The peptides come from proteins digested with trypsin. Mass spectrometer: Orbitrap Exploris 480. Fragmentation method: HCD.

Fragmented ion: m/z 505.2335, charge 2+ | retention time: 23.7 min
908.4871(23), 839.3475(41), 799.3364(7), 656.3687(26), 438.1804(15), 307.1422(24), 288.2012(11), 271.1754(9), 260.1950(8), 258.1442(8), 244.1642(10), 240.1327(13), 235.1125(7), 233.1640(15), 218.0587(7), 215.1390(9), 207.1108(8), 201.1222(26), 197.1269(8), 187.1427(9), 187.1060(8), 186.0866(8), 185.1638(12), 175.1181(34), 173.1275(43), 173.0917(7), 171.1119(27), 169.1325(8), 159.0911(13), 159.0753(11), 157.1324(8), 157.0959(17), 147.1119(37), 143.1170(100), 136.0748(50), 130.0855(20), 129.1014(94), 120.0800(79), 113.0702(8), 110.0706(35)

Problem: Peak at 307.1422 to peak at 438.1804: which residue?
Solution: Subtraction gives 131.0382, which matches the residue mass of methionine (M) (131.0405).

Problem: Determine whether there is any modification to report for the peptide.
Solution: Yes, it carries carbamidomethylation on C8.

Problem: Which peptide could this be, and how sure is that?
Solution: AVGGTWMC[Carbamidomethyl]K
Match probability: 0.98
Not ruled out: nothing close

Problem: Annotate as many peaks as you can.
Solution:
a2	143.1170
y1-H2O	129.1014
y7	839.3475
y1	147.1119
b2	171.1119
y2	307.1422
y1-NH3	130.0855
y3	438.1804
Imm-W	159.0911

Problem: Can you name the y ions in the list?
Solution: y1, y2, y3 and y7.